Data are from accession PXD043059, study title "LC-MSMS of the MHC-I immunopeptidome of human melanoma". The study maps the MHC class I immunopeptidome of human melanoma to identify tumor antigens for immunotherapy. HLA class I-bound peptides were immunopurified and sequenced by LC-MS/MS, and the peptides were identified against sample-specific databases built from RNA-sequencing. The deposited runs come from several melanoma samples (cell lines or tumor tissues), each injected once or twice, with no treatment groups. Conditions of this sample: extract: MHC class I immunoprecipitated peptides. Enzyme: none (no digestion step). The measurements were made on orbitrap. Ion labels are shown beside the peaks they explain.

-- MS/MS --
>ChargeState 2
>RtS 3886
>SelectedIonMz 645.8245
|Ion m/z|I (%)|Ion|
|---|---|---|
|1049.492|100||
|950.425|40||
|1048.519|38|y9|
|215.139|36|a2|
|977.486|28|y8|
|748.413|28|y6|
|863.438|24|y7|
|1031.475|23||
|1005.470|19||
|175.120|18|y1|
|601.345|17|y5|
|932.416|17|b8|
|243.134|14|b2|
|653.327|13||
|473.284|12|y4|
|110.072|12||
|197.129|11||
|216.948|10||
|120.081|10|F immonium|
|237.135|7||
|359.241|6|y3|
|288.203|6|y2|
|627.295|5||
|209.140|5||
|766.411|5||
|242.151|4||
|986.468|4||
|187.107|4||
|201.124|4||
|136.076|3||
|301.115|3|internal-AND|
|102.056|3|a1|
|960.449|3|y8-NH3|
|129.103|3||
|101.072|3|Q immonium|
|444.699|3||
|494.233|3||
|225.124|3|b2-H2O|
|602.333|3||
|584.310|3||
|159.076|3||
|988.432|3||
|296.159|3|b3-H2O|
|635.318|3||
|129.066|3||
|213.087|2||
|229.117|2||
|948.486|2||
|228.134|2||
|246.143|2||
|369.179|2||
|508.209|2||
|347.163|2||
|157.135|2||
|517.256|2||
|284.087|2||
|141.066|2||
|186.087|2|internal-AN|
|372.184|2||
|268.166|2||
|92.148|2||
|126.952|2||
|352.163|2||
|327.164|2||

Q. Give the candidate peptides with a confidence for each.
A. ELANDFQNALR
Confidence: 99%
Next best: none close

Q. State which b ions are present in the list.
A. b2 and b8.